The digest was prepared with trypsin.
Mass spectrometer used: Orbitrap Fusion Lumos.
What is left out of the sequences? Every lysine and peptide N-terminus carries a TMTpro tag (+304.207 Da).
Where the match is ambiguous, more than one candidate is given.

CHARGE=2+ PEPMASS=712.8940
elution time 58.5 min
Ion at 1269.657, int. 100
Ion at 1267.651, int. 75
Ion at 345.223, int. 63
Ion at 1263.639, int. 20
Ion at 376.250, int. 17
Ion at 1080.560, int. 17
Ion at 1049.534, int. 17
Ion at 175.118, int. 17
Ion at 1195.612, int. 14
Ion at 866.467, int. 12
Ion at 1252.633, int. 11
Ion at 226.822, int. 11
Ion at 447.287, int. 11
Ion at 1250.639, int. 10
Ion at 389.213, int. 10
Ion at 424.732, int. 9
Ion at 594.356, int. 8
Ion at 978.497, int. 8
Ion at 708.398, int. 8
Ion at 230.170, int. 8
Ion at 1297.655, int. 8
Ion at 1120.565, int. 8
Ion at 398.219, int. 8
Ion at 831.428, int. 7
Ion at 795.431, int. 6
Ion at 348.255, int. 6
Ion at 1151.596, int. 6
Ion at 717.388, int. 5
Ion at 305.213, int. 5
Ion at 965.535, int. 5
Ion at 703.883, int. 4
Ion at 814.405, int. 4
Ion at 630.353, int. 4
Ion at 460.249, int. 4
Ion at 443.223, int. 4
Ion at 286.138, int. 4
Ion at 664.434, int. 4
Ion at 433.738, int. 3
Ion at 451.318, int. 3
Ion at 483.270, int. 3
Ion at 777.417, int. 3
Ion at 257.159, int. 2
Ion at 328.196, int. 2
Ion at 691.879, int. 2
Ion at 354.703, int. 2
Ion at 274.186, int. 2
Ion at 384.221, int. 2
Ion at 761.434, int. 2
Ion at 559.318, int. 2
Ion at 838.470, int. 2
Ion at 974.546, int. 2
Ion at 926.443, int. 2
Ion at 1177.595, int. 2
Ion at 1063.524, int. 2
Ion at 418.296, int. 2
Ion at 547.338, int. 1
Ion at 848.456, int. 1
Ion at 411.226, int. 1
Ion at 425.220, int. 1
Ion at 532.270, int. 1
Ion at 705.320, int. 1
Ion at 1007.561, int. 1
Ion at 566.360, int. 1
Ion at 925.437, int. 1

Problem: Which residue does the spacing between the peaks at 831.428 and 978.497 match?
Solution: Here the gap is 147.069, a match for phenylalanine (F) with its residue mass of 147.068.

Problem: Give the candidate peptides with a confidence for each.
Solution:
1) AAFNSAVDAVR (confident, 99%)

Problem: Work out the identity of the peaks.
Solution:
175.118	y1
257.159	y2-17
274.186	y2
286.138	internal AVD
305.213	tag ion
328.196	y3-17
345.223	y3
348.255	a1
376.250	b1
443.223	y4-17
447.287	b2
460.249	y4
559.318	y5
566.360	a3
594.356	b3
630.353	y6
703.883	precursor-18^2
708.398	b4
717.388	y7
777.417	b5-18
795.431	b5
814.405	y8-17
831.428	y8
838.470	a6
848.456	b6-18
866.467	b6
965.535	b7
978.497	y9
1049.534	y10
1080.560	b8
1151.596	b9
Probable co-eluting peptide: LEVDGGVK (2+, m/z 712.93): y1 451.318, b2 547.338, y4 664.434, b4 761.434, b7 974.546, y7 1007.561